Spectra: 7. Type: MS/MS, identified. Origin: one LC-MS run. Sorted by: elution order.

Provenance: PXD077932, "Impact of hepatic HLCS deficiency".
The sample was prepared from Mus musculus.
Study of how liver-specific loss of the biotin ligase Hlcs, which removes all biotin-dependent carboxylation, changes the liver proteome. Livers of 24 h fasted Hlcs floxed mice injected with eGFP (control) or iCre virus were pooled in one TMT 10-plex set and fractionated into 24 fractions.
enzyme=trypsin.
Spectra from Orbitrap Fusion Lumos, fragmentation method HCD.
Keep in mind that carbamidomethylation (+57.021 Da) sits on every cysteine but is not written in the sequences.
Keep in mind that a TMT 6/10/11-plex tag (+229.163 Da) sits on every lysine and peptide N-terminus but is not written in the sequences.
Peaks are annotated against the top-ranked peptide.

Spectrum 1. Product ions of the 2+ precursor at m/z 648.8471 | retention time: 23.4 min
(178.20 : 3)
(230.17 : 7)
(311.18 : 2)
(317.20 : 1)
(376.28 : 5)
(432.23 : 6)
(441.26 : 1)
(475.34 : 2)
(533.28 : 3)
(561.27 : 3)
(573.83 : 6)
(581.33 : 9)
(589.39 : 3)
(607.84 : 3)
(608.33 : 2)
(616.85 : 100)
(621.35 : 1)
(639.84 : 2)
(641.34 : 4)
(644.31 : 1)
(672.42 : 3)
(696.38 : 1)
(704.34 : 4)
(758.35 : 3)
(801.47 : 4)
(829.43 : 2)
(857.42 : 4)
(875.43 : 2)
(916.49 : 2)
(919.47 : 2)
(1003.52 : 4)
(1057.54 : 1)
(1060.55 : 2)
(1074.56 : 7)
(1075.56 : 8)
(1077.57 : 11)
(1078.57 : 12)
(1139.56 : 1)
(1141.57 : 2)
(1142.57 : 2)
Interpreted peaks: 230.17 [whole tag], 317.20 [b1], 376.28 [y1], 432.23 [b2], 475.34 [y2], 533.28 [a3], 561.27 [b3], 589.39 [y3], 616.85 [precursor-CH4SO^2], 639.84 [precursor-H2O^2], 644.31 [b4-CH4SO], 672.42 [y4-CH4SO], 758.35 [b5-CH4SO], 801.47 [y5-CH4SO], 857.42 [b6-CH4SO], 916.49 [y6-CH4SO]
Rank 1: SDEM(ox)NVK (confidence 90%)
Calculated monoisotopic mass: 1295.6797 Da
Precursor error: -0.0 ppm
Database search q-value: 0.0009
Order taken from the database: none

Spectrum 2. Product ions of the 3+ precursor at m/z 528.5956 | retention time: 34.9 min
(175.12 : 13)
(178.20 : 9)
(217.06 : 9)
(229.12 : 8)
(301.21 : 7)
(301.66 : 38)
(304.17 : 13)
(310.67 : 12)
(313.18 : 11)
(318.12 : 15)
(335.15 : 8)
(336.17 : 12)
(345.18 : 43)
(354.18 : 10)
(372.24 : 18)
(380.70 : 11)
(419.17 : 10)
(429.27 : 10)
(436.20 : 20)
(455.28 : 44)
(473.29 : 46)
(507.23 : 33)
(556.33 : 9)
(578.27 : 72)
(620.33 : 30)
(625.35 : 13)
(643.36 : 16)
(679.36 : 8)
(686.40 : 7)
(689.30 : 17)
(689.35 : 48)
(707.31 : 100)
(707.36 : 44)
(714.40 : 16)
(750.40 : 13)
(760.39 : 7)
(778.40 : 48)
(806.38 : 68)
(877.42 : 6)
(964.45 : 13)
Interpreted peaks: 175.12 [y1], 229.12 [internal VE], 301.21 [b1], 318.12 [y2-NH3], 335.15 [y2], 372.24 [b2], 419.17 [y3-NH3], 436.20 [y3], 455.28 [b3-H2O], 473.29 [b3], 507.23 [y4], 556.33 [b4-CH4SO], 578.27 [y5], 620.33 [b4], 643.36 [b5-CH4SO], 679.36 [a5], 689.30 [y6-H2O], 689.35 [b5-H2O], 707.31 [y6], 707.36 [b5], 714.40 [b6-CH4SO], 750.40 [a6], 760.39 [b6-H2O], 778.40 [b6], 806.38 [y7], 877.42 [y8], 964.45 [y9]
Rank 1: AATM(ox)SAVEAATCR (confidence 99%)
Calculated monoisotopic mass: 1582.7646 Da
Precursor error: +0.2 ppm
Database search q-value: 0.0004
Order taken from the database: none

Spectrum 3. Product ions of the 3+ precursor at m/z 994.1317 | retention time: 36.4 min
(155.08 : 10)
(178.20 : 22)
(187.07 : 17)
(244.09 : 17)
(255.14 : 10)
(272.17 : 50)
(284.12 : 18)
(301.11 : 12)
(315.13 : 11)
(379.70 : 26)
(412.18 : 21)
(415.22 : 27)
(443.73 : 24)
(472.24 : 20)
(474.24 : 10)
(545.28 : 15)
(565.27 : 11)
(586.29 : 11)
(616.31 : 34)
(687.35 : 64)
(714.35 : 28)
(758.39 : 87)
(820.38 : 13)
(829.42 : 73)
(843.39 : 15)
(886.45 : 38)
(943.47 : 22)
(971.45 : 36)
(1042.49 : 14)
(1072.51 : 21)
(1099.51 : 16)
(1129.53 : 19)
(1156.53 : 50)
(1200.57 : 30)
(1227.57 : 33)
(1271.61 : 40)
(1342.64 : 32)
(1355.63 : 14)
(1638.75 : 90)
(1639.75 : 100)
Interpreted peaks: 155.08 [internal PG], 187.07 [internal GE], 244.09 [internal GGE], 255.14 [y2-NH3], 272.17 [y2], 284.12 [internal PGE], 301.11 [internal GGEG], 315.13 [internal GEQ], 412.18 [internal PGEQ], 474.24 [b2], 545.28 [b3], 586.29 [y6], 616.31 [b4], 687.35 [b5], 714.35 [y8], 758.39 [b6], 829.42 [b7], 843.39 [y9], 886.45 [b8], 943.47 [b9], 971.45 [y11], 1042.49 [y12], 1072.51 [b10], 1099.51 [y13], 1129.53 [b11], 1156.53 [y14], 1200.57 [b12], 1227.57 [y15], 1271.61 [b13], 1342.64 [b14], 1355.63 [y16], 1638.75 [y19], 1639.75 [y19+i]
Rank 1: DEAAAAAGGEGAAAPGEQAGGAGAEGAAGGEPR (confidence 99%)
Calculated monoisotopic mass: 2979.3757 Da
Precursor error: -0.8 ppm
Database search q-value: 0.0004
Order taken from the database: D1-E2, P15-E17, G23-A24, G26-A27, A28-E31, P32-R33

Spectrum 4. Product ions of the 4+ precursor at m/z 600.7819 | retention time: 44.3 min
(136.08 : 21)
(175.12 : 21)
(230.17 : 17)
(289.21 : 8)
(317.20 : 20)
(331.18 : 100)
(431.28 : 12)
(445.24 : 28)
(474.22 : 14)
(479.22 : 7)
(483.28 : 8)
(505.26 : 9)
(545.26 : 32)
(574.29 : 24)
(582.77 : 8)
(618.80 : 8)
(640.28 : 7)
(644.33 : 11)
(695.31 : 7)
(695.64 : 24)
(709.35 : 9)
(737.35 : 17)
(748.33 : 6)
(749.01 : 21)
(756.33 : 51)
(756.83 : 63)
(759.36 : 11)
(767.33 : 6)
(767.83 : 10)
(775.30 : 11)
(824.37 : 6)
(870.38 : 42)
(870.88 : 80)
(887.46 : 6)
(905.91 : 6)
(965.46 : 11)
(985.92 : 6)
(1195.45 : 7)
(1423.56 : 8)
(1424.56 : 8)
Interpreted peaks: 136.08 [Y immonium], 175.12 [y1], 230.17 [whole tag], 289.21 [a1], 317.20 [b1], 331.18 [y5^2], 445.24 [y7^2], 474.22 [y3-NH3], 479.22 [y11^3], 545.26 [y4-NH3], 574.29 [b3], 582.77 [y9^2], 618.80 [b8^2], 640.28 [y10^2], 644.33 [y5-NH3], 695.31 [y16^3], 709.35 [a4], 737.35 [b4], 756.33 [b10^2], 756.83 [b10^2+i], 759.36 [y6-NH3], 767.33 [y12-NH3^2], 767.83 [y12-NH3^2+i], 870.38 [b12^2], 870.88 [b12^2+i], 965.46 [b6]
Rank 1: SPCYIDRDCDLDVACRR (confidence 99%)
Calculated monoisotopic mass: 2399.0983 Da
Precursor error: +0.1 ppm
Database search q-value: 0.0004
Order taken from the database: P2-C3, I5-D6, C9-D10, L11-D12, V13-R16

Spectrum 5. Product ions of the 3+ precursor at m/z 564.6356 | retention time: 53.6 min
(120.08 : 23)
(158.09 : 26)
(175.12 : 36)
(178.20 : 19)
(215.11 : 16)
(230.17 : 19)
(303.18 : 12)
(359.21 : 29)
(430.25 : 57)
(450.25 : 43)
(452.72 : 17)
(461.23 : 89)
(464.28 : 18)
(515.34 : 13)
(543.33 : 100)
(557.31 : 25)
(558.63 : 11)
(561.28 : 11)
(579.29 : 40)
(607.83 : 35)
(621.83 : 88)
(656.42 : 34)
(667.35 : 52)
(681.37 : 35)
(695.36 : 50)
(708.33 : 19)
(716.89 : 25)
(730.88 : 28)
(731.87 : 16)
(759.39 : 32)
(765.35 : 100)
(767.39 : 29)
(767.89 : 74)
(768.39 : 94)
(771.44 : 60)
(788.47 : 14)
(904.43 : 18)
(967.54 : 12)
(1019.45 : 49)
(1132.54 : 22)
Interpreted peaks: 120.08 [F immonium], 158.09 [y1-NH3], 175.12 [y1], 215.11 [y2-NH3], 230.17 [whole tag], 303.18 [y3], 359.21 [b1], 430.25 [b2], 450.25 [y4], 452.72 [y8-NH3^2], 461.23 [y8^2], 464.28 [b6^2], 515.34 [a3], 543.33 [b3], 557.31 [b8^2], 558.63 [precursor-H2O^3], 561.28 [y5-H2O], 579.29 [y5], 621.83 [b9^2], 656.42 [b4], 667.35 [y12^2], 695.36 [b10^2], 708.33 [y6], 730.88 [b11^2], 759.39 [b12^2], 765.35 [y7], 771.44 [b5], 904.43 [y8-NH3], 967.54 [b7-NH3], 1019.45 [y9-NH3], 1132.54 [y10-NH3]
Rank 1: EALIDRGEEFAGR (confidence 99%)
Calculated monoisotopic mass: 1690.8841 Da
Precursor error: +0.5 ppm
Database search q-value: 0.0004
Order taken from the database: none

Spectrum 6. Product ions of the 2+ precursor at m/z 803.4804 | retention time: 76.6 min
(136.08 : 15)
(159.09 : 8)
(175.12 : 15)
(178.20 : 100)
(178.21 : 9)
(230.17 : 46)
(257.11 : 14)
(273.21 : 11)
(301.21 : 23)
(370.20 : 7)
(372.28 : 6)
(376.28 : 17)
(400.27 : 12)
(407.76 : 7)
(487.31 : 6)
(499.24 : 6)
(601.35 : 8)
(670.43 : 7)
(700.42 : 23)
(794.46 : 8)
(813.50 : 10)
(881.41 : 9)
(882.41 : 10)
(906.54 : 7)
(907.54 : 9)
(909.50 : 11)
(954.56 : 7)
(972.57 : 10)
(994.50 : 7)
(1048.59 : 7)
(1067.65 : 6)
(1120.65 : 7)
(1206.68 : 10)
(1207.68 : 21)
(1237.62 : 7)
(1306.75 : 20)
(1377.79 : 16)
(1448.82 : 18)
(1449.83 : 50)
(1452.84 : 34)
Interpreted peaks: 136.08 [Y immonium], 175.12 [y1], 230.17 [whole tag], 273.21 [a1], 301.21 [b1], 372.28 [a2], 400.27 [b2], 487.31 [b3], 601.35 [b4], 700.42 [b5], 813.50 [b6], 906.54 [y8], 1206.68 [y11]
Rank 1: AVSNVIASLIYAR (confidence 99%)
Calculated monoisotopic mass: 1604.9453 Da
Precursor error: +0.6 ppm
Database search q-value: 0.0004
Order taken from the database: A7-A12

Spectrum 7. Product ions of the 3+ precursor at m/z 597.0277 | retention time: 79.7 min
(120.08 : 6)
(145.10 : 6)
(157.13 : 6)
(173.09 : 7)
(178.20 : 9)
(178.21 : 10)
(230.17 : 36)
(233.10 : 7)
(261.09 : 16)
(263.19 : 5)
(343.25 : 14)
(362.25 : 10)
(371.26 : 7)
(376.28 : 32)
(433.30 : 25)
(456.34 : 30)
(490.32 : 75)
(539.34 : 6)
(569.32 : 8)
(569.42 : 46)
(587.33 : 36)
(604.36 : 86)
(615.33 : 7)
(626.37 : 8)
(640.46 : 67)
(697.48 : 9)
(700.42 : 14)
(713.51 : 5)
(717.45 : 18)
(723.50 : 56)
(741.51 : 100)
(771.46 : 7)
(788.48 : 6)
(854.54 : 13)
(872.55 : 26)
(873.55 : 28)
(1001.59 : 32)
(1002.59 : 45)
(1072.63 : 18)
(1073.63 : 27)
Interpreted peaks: 145.10 [internal AT-CO], 173.09 [internal AT], 230.17 [whole tag], 233.10 [internal TM], 261.09 [internal ME], 343.25 [b1], 376.28 [y1], 433.30 [y2], 456.34 [b2], 490.32 [y3], 569.42 [b3], 587.33 [y4-NH3], 604.36 [y4], 640.46 [b4], 700.42 [y5-NH3], 713.51 [a5], 717.45 [y5], 723.50 [b5-H2O], 741.51 [b5], 771.46 [y6-NH3], 788.48 [y6], 854.54 [b6-H2O], 872.55 [b6], 873.55 [b6+i], 1001.59 [b7], 1072.63 [b8]
Rank 1: LLLATMEALNGGK (confidence 99%)
Calculated monoisotopic mass: 1788.0585 Da
Precursor error: +1.6 ppm
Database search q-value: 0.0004
Order taken from the database: none